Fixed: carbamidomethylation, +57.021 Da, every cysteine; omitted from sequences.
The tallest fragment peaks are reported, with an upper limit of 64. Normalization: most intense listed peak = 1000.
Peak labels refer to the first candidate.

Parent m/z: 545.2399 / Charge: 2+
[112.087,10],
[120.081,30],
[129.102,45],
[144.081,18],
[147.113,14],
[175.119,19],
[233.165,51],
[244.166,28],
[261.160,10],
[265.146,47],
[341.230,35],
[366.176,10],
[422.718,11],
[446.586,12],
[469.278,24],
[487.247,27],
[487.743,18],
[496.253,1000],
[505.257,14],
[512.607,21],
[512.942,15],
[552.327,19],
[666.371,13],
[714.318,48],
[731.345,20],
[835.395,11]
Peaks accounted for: 112.09: R-17 immonium | 120.08: F immonium | 175.12: y1 | 233.17: a2 | 261.16: b2 | 265.15: y4-98^2 | 366.18: b6-17^2 | 422.72: y7-98^2 | 496.25: precursor-98^2 | 731.35: b6-17
Best hit: FISDRES[Phospho]R 90%; or FIS[Phospho]DRESR 5%
Too few site-determining ions to place the modification firmly.
Modifications: phosphorylation on S7
Theoretical neutral mass: 1088.4652 Da
Explained intensity: 77%
Cleavages seen: 2 of 7
Precursor neutral mass: 1088.465 Da
Order not fixed by the main ion series: F1-I2, S3-S7

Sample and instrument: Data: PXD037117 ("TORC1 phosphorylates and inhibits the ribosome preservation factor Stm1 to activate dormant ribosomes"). Species listed for the study: Saccharomyces cerevisiae and Homo sapiens. Conditions of this sample: extract: phosphopeptides (Fe(III)-IMAC enrichment). MS used: Orbitrap Fusion Lumos.